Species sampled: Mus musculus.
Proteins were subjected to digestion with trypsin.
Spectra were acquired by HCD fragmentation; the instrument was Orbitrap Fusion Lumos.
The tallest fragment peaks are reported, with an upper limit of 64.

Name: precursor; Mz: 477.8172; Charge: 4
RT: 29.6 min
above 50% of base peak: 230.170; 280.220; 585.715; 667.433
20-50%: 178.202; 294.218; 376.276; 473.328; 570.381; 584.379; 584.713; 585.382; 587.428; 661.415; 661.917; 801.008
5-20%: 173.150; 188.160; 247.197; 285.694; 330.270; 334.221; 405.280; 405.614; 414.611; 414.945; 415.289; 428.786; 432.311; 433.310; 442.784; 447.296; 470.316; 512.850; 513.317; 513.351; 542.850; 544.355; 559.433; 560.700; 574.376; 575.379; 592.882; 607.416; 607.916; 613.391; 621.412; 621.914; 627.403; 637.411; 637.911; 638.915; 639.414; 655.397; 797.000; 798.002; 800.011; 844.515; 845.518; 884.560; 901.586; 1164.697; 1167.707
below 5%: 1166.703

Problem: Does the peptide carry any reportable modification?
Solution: Yes, modified as follows: a TMT 6/10/11-plex tag on the N-terminus, a TMT 6/10/11-plex tag on K1, a TMT 6/10/11-plex tag on K5 and a TMT 6/10/11-plex tag on K9.

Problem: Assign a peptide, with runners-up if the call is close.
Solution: (tmt)-K(tmt)PAEK(tmt)PPPK(tmt)
Posterior probability: 0.99
Other possibilities: none close

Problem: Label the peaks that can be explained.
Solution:
y1 376.276
y2 473.328
y3 570.381
y3++ 285.694
y4 667.433
y4++ 334.221
y5++ 512.850
y8++ 661.415
b1 587.428
b1++ 294.218
b4 884.560
b4++ 442.784
b5++ 621.412
b5+++ 414.611
a1 559.433
internal PAEK(tmt) 655.397
cleaved tag 230.170
b5+++ iso1 414.945

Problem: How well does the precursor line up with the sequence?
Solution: The m/z calculates to 477.8168, so the error is +0.9 ppm.

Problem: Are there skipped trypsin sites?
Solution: None.

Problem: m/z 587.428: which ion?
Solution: m/z 587.428 corresponds to b1, i.e. the first residue (K), charge 1+.

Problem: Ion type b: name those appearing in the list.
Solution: b1, b4 and b5.